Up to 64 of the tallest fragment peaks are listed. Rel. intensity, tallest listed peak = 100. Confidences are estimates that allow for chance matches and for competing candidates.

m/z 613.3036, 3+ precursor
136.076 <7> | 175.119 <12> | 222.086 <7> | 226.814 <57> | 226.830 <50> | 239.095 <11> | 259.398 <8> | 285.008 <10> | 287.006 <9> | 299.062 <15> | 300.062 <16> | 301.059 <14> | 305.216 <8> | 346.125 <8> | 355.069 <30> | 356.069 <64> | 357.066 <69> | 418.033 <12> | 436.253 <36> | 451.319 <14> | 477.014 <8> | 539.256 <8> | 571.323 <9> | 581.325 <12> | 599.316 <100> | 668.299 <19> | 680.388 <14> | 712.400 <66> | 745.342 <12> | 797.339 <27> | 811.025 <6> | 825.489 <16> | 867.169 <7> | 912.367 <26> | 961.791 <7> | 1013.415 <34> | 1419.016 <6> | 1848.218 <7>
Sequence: (+304.21)-MYILTDEENSYR - firm
Calculated monoisotopic mass: 1836.8889 Da | Matched intensity: 45%
Assigned peaks:
136.076 <7> (immonium Y) | 175.119 <12> (y1+) | 222.086 <7> (none) | 226.814 <57> (none) | 226.830 <50> (none) | 239.095 <11> (none) | 259.398 <8> (none) | 285.008 <10> (none) | 287.006 <9> (none) | 299.062 <15> (none) | 300.062 <16> (none) | 301.059 <14> (none) | 305.216 <8> (intact tag) | 346.125 <8> (internal-TDE) | 355.069 <30> (none) | 356.069 <64> (none) | 357.066 <69> (none) | 418.033 <12> (none) | 436.253 <36> (b1+) | 451.319 <14> (none) | 477.014 <8> (none) | 539.256 <8> (y4+) | 571.323 <9> (a2+) | 581.325 <12> (none) | 599.316 <100> (b2+) | 668.299 <19> (y5+) | 680.388 <14> (none) | 712.400 <66> (b3+) | 745.342 <12> (none) | 797.339 <27> (y6+) | 811.025 <6> (none) | 825.489 <16> (b4+) | 867.169 <7> (none) | 912.367 <26> (y7+) | 961.791 <7> (none) | 1013.415 <34> (y8+) | 1419.016 <6> (none) | 1848.218 <7> (none)

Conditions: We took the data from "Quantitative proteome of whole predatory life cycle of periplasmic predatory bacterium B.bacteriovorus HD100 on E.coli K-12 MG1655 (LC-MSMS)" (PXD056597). Sample species: Bdellovibrio bacteriovorus HD100. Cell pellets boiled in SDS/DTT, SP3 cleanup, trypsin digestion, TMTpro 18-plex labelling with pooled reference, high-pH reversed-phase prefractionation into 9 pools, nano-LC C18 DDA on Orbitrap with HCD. Sample details: strain: HD100 and K-12 MG1655; material: cell pellet; genotype: wild type; medium: Ca/HEPES buffer. Digestion enzyme: trypsin. Instrument | Orbitrap Fusion Lumos.